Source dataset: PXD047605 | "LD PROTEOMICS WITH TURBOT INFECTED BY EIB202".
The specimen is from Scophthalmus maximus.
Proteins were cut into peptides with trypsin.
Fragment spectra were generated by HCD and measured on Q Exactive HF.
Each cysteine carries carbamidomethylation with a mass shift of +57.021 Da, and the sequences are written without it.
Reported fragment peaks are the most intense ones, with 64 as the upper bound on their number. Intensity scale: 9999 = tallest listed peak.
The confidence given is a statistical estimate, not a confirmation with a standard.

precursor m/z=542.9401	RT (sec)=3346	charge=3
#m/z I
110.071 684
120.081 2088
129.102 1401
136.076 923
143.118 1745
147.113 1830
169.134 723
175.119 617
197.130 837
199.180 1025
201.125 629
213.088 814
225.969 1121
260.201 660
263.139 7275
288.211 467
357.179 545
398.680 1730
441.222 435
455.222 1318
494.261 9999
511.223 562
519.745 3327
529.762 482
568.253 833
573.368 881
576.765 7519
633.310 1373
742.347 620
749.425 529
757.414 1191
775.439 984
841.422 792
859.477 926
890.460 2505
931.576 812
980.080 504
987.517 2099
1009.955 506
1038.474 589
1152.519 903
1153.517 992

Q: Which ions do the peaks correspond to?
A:
263.139  y2 +PF
398.680  b6(2+)
455.222  b7(2+) +L
1038.474  b8 +E
519.745  b8(2+)
1152.519  b9 +N
576.765  b9(2+)
633.310  b10(2+) +I
511.223  b8-NH3(2+)
568.253  b9-NH3(2+)
169.134  internal VP-CO
197.130  internal VP
357.179  internal LEN
110.071  H immonium
120.081  F immonium
1153.517  b9 isotope

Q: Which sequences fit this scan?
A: RCHLNDLENIVPF, probability 0.99

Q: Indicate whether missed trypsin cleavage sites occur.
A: 1, C-terminal to R1.

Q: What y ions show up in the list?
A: y2.